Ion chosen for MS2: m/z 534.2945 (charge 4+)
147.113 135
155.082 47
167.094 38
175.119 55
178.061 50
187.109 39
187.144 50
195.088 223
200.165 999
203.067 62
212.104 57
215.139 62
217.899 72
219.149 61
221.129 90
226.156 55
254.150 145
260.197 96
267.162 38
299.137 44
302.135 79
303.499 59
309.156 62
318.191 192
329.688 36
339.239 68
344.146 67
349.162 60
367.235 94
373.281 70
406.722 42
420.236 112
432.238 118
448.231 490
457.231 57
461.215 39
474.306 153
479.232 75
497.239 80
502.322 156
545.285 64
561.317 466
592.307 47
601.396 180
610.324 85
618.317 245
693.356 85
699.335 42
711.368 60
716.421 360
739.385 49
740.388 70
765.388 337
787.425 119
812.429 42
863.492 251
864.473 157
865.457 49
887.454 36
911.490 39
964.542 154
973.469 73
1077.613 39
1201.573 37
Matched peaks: 448.231 [b5] | 561.317 [b6] | 716.421 [y6] | 863.492 [y7] | 195.088 [b2] | 601.396 [y5] | 502.322 [y4] | 964.542 [y8] | 254.150 [int. PGV] | 147.113 [y1] | 787.425 [y14++] | 420.236 [a5] | 260.197 [y2] | 367.235 [int. PGVI] | 610.324 [int. PPNSTL] | 497.239 [int. PPNST] | 373.281 [y3] | 344.146 [int. DVE] | 309.156 [int. PPN] | 349.162 [b4] | 457.231 [int. DVEL] | 187.144 [y3++] | 299.137 [int. PNS] | 1077.613 [y9] | 167.094 [a2] | 329.688 [b7++]
Top hit: GHPGVIPPNSTLTFDVELLK
Confidence in the match: 0.99
Other possibilities: none close
Modifications: none
Formula: C98H156N24O29
Mass error: +0.9 ppm
Bonds covered: 14 of 19
Protein match: Peptidyl-prolyl cis-trans isomerase Fkbp12 (Fkbp12, P48375)
Position in protein: 87-106
Taxon: Drosophila melanogaster
Neutral mass: 2133.149 Da
Stretches of unproven order: G1-H2, P3-G4, P8-T11

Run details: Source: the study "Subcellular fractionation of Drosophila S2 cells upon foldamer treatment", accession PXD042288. Source organism: Drosophila melanogaster. Conditions of this sample: material: cultured cells; medium: Schneider's Drosophila medium; time: 48 h. Proteins were proteolysed with trypsin. Fragment spectra were generated by HCD and measured on Q Exactive HF.